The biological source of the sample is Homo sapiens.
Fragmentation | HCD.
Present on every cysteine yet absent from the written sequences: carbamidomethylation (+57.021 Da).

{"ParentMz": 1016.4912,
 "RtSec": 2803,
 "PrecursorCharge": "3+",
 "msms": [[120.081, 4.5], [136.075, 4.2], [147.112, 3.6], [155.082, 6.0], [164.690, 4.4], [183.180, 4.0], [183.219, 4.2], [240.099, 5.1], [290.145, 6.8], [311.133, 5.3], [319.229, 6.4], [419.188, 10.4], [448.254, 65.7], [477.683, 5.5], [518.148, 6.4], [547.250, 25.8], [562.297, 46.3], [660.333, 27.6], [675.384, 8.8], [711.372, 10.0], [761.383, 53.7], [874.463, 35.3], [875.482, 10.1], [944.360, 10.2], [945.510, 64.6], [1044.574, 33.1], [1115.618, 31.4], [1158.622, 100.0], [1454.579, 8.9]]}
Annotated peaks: 290.145 y2 | 419.188 y3 | 547.250 y4 | 660.333 y5 | 761.383 y6 | 874.463 y7 | 945.510 y8 | 1044.574 y9 | 1115.618 y10 | 120.081 F immonium
Proposed peptide: SAAEDITPRFRAACEQQ[Deamidated]AVALTLQEDR, probability 35%; SAAEDITPRFRAACEQQAVALTLQEDR isolated at M+1, probability 30%; SAAEDITPRFRAACEQ[Deamidated]QAVALTLQEDR, probability 25%
From protein: Protein PAXX (PAXX, Q9BUH6)
Taxon: Homo sapiens
Observed mass: 3046.452 Da